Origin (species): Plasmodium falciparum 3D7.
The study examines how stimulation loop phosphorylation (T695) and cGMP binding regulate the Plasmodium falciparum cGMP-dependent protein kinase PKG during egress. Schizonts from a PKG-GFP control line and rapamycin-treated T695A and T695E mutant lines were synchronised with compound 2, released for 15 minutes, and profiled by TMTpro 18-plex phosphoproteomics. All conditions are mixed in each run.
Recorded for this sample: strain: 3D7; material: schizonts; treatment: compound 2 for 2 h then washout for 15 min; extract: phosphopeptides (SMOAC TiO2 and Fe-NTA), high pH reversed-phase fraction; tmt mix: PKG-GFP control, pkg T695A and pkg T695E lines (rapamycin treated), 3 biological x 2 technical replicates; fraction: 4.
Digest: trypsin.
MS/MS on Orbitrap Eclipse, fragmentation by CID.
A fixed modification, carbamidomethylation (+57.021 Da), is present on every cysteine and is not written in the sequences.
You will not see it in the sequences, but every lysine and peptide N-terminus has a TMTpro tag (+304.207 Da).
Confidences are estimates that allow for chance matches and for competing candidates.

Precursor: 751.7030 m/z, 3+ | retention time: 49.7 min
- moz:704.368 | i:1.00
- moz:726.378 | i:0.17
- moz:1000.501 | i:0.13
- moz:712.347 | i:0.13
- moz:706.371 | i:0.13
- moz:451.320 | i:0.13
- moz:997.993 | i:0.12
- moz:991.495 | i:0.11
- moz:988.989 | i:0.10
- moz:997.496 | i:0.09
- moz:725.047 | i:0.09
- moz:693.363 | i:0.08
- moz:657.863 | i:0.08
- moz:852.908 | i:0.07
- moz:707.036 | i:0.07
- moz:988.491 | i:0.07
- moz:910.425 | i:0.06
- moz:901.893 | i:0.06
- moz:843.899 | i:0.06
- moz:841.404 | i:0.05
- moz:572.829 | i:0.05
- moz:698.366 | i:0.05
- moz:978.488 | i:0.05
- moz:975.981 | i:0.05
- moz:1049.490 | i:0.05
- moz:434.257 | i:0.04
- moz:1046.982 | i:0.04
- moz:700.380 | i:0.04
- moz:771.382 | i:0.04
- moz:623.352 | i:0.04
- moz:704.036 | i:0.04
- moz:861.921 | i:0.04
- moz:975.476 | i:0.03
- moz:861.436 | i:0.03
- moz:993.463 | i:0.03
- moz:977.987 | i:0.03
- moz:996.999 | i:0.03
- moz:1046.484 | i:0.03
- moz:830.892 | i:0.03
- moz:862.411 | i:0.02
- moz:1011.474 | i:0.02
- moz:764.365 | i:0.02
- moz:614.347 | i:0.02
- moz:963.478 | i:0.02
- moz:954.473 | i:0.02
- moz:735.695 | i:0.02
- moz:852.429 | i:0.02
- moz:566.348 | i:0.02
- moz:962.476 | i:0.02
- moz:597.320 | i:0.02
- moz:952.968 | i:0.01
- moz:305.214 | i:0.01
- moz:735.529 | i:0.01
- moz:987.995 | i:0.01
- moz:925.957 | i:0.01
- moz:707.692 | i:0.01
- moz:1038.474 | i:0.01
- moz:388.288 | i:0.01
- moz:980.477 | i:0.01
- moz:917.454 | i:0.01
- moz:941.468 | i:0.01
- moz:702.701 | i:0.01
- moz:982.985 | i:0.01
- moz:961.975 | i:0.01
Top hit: EYDKTS(ph)DCDK
Certainty: 0.75
Could also be: EYDKT(ph)SDCDK [0.25]
Species: Plasmodium falciparum
Peaks accounted for for the leading candidate:
- moz:704.368 | i:1.00 | annotation:?
- moz:726.378 | i:0.17 | annotation:y3
- moz:1000.501 | i:0.13 | annotation:?
- moz:712.347 | i:0.13 | annotation:b3
- moz:706.371 | i:0.13 | annotation:?
- moz:451.320 | i:0.13 | annotation:y1
- moz:997.993 | i:0.12 | annotation:?
- moz:991.495 | i:0.11 | annotation:?
- moz:988.989 | i:0.10 | annotation:?
- moz:997.496 | i:0.09 | annotation:?
- moz:725.047 | i:0.09 | annotation:?
- moz:693.363 | i:0.08 | annotation:?
- moz:657.863 | i:0.08 | annotation:b6-H3PO4 2+
- moz:852.908 | i:0.07 | annotation:b9-H3PO4 2+
- moz:707.036 | i:0.07 | annotation:?
- moz:988.491 | i:0.07 | annotation:?
- moz:910.425 | i:0.06 | annotation:y9 2+
- moz:901.893 | i:0.06 | annotation:b9 2+
- moz:843.899 | i:0.06 | annotation:?
- moz:841.404 | i:0.05 | annotation:y4
- moz:572.829 | i:0.05 | annotation:b4 2+
- moz:698.366 | i:0.05 | annotation:?
- moz:978.488 | i:0.05 | annotation:?
- moz:975.981 | i:0.05 | annotation:?
- moz:1049.490 | i:0.05 | annotation:?
- moz:434.257 | i:0.04 | annotation:b1
- moz:1046.982 | i:0.04 | annotation:?
- moz:700.380 | i:0.04 | annotation:?
- moz:771.382 | i:0.04 | annotation:y7 2+
- moz:623.352 | i:0.04 | annotation:b5 2+
- moz:704.036 | i:0.04 | annotation:?
- moz:861.921 | i:0.04 | annotation:?
- moz:975.476 | i:0.03 | annotation:?
- moz:861.436 | i:0.03 | annotation:y9-H3PO4 2+
- moz:993.463 | i:0.03 | annotation:?
- moz:977.987 | i:0.03 | annotation:?
- moz:996.999 | i:0.03 | annotation:?
- moz:1046.484 | i:0.03 | annotation:?
- moz:830.892 | i:0.03 | annotation:?
- moz:862.411 | i:0.02 | annotation:?
- moz:1011.474 | i:0.02 | annotation:y6-H3PO4
- moz:764.365 | i:0.02 | annotation:b7 2+
- moz:614.347 | i:0.02 | annotation:b5-H2O 2+
- moz:963.478 | i:0.02 | annotation:?
- moz:954.473 | i:0.02 | annotation:?
- moz:735.695 | i:0.02 | annotation:?
- moz:852.429 | i:0.02 | annotation:?
- moz:566.348 | i:0.02 | annotation:y2
- moz:962.476 | i:0.02 | annotation:?
- moz:597.320 | i:0.02 | annotation:b2
- moz:952.968 | i:0.01 | annotation:?
- moz:305.214 | i:0.01 | annotation:tag ion
- moz:735.529 | i:0.01 | annotation:?
- moz:987.995 | i:0.01 | annotation:?
- moz:925.957 | i:0.01 | annotation:?
- moz:707.692 | i:0.01 | annotation:?
- moz:1038.474 | i:0.01 | annotation:?
- moz:388.288 | i:0.01 | annotation:?
- moz:980.477 | i:0.01 | annotation:?
- moz:917.454 | i:0.01 | annotation:?
- moz:941.468 | i:0.01 | annotation:?
- moz:702.701 | i:0.01 | annotation:?
- moz:982.985 | i:0.01 | annotation:?
- moz:961.975 | i:0.01 | annotation:?